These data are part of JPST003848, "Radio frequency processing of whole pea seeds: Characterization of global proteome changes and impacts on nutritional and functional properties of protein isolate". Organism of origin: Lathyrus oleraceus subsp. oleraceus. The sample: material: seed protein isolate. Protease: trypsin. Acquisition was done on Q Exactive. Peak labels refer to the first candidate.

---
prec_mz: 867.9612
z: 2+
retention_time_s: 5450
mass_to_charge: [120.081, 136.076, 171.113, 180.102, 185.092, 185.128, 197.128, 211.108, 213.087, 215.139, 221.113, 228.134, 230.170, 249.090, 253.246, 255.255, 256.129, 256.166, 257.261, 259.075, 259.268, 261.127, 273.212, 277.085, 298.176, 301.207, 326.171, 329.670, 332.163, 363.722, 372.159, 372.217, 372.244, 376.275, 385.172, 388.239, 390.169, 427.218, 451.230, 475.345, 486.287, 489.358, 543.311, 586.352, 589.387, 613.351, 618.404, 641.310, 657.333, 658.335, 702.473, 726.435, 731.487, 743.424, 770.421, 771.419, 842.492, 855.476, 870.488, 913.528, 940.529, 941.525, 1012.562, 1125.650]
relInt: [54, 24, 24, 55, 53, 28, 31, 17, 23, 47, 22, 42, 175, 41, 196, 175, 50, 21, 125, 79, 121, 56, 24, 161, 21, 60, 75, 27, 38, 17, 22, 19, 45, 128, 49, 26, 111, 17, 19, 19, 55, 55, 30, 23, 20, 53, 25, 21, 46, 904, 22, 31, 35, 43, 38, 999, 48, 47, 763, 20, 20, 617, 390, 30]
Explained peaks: int. VA = 171.11 | int. AI = 185.13 | int. LT-H2O = 197.13 | int. LT = 215.14 | y2 = 221.11 | intact tag = 230.17 | int. M(ox)E-CO = 249.09 | int. AAI = 256.17 | int. M(ox)E-H2O = 259.08 | int. IM(ox) = 261.13 | a1 = 273.21 | int. M(ox)E = 277.09 | b1 = 301.21 | int. AIM(ox) = 332.16 | int. IM(ox)E-H2O = 372.16 | b2 = 372.24 | int. IM(ox)E = 390.17 | b3 = 486.29 | b4 = 543.31 | b5-NH3 = 641.31 | b5 = 658.34 | a6 = 743.42 | b6 = 771.42 | a7 = 842.49 | b7 = 870.49 | a8 = 913.53 | b8 = 941.53 | b9 = 1012.56 | b10 = 1125.65
First choice: (tmt)-AANGDIVAAIM(ox)ELTT - very high, 99%
Formula: C71[13C]4H128N17[15N]O26S
Theoretical neutral mass: 1733.9072 Da
Error: +0.3 ppm
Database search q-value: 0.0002
Order not shown by the fragments: M11-L13